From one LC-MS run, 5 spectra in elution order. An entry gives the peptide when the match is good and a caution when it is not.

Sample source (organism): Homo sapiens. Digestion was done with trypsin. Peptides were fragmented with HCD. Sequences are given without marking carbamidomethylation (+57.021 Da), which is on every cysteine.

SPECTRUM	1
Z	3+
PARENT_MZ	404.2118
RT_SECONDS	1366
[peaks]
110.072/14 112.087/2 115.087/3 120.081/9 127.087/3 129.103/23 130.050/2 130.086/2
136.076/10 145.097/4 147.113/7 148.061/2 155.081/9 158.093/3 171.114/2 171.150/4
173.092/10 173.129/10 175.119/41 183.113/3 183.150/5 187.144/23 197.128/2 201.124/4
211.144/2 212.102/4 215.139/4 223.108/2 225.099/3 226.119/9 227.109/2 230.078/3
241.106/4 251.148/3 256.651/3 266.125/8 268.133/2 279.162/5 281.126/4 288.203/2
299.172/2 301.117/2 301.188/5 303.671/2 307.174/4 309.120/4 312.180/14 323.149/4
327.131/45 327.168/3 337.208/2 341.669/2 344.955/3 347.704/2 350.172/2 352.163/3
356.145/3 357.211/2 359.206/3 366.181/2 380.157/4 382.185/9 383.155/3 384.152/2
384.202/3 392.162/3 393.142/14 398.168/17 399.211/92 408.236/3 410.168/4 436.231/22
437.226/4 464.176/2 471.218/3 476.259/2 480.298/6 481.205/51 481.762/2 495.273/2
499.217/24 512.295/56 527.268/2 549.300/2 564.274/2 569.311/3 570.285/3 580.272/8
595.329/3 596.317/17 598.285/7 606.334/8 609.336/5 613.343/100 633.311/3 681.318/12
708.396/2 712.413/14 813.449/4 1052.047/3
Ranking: {"PGGDATVTISHR": 0.99}
Fragment annotation: 613.343 y5; 399.211 y3; 512.295 y4; 481.205 b6-H2O; 327.131 b4; 175.119 y1; 499.217 b6; 187.144 internal TI-CO; 596.317 y5-NH3; 398.168 b5; 312.180 y2; 712.413 y6; 110.072 imm(H); 681.318 b8-H2O; 173.092 internal AT; 173.129 internal TV-CO; 155.081 b2; 382.185 y3-NH3; 580.272 b7-H2O; 598.285 b7; 201.124 internal TV; 307.174 y5++; 215.139 internal TI; 309.120 b4-H2O; 380.157 b5-H2O; 145.097 internal AT-CO; 212.102 b3; 225.099 internal SH; 183.113 internal TV-H2O; 256.651 y4++; 127.087 a2; 471.218 a6; 595.329 y5-H2O; 230.078 internal GGD; 158.093 y1-NH3; 112.087 imm(R-NH3); 347.704 y6-H2O++; 495.273 y4-NH3; 197.128 internal TI-H2O; 301.117 internal GGDA

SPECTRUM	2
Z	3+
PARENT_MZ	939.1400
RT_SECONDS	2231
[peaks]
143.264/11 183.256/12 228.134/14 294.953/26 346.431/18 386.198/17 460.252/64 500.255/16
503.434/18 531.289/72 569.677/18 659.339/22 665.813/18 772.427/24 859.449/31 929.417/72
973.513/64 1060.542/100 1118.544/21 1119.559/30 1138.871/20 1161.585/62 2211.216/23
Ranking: {"VSGLQGSDALNIQQNQTSGGSLQAGQQK isolated at M+1": 0.80, "anything else": 0.20}
Fragment annotation: 1060.542 y11; 531.289 y5; 460.252 y4; 973.513 y10; 1161.585 y12; 859.449 y8; 772.427 y7; 659.339 y6; 386.198 y3-NH3; 228.134 internal LN

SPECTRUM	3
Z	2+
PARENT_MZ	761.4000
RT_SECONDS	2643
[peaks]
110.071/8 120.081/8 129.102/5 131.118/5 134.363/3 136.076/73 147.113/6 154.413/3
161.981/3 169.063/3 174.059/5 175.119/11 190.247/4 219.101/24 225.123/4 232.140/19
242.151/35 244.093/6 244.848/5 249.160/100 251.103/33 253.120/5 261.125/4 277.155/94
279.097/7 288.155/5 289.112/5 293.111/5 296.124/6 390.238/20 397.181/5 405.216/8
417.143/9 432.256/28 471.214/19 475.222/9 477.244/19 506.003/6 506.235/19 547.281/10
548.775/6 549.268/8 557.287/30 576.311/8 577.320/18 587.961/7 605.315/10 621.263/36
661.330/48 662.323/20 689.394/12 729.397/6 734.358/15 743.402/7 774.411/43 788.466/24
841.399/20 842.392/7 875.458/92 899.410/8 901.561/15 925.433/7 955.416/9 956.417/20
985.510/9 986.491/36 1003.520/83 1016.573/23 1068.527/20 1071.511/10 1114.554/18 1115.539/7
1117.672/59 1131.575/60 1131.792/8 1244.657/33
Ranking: {"LYLQQTLNDTVGR isolated at M+1": 0.90}
Fragment annotation: 249.160 a2; 277.155 b2; 875.458 y8; 1003.520 y9; 136.076 imm(Y); 1131.575 y10; 661.330 y6; 774.411 y7; 986.491 y9-NH3; 242.151 internal LQ; 1244.657 y11; 557.287 y10-H2O++; 432.256 y4; 390.238 b3; 232.140 y2; 1114.554 y10-NH3; 175.119 y1; 547.281 y5; 985.510 y9-H2O; 405.216 internal YLQ; 729.397 b6-H2O

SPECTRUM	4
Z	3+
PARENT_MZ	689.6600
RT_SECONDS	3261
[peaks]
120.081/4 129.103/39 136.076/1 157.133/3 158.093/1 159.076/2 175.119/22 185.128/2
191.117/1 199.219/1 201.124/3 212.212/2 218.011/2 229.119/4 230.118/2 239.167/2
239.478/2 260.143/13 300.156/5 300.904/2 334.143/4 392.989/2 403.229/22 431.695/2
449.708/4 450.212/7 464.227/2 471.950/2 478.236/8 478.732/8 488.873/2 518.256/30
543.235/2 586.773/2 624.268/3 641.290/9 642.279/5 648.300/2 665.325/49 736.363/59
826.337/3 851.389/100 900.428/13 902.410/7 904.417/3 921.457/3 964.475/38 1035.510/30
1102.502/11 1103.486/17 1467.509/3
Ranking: {"MKPAGSVNDMALDAFDLDR isolated at M+1": 0.45, "MKPAGSVN[Deamidated]DMALDAFDLDR": 0.40}
The extra dalton could be deamidation or an isotope peak.
Fragment annotation (top candidate): 851.389 y7; 736.363 y6; 665.325 y5; 964.475 y8; 518.256 y4; 1035.510 y9; 403.229 y3; 175.119 y1; 900.428 b9; 260.143 b2; 1102.502 b11; 641.290 y11++; 300.156 internal ALD; 120.081 imm(F); 229.119 internal LD; 201.124 internal LD-CO; 157.133 internal AL-CO; 543.235 b11-NH3++; 648.300 y5-NH3; 185.128 internal AL; 158.093 y1-NH3

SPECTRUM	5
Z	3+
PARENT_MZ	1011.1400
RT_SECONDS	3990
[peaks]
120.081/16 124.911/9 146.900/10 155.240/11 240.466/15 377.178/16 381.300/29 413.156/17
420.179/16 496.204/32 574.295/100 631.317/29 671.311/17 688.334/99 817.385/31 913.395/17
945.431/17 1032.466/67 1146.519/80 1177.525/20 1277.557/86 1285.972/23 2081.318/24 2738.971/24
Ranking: {"EEATTFSNAMLFALNIMNSQEGGPSSQR isolated at M+1": 0.90}
Fragment annotation: 574.295 y5; 688.334 y7; 1277.557 y12; 1146.519 y11; 1032.466 y10; 817.385 y8; 631.317 y6; 1177.525 b11-H2O; 945.431 y9; 671.311 y7-NH3; 120.081 imm(F)